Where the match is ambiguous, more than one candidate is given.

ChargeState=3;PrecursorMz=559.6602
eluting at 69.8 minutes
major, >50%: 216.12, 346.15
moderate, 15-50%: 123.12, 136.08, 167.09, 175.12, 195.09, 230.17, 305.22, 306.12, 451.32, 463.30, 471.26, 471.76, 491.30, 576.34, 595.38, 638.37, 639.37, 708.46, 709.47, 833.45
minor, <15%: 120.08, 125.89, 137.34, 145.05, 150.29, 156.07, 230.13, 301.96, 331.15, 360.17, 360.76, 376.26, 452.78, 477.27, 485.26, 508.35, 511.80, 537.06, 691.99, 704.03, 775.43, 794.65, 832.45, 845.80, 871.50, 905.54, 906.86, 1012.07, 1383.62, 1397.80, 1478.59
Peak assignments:
451.32: y1
508.35: y2
595.38: y3
708.46: y4
491.30: b1
638.37: b2
775.43: b3
832.45: b4
485.26: b5²⁺
463.30: a1
120.08: immonium F
305.22: whole tag
Matches:
  [TMTpro]-WFHGHLSGK[TMTpro] (99%)
Molecular formula: C67[13C]14H119N17[15N]4O17
Share of listed intensity explained: 25%
Bond coverage: 8 of 8
Order not fixed by the main ion series: none

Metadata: Species of origin: Mus musculus. Sample details: run type: fraction series; material: cerebellum; fraction: 42. Digested with trypsin. Mass spectrometer: Orbitrap Exploris 480. Fragmentation method: HCD.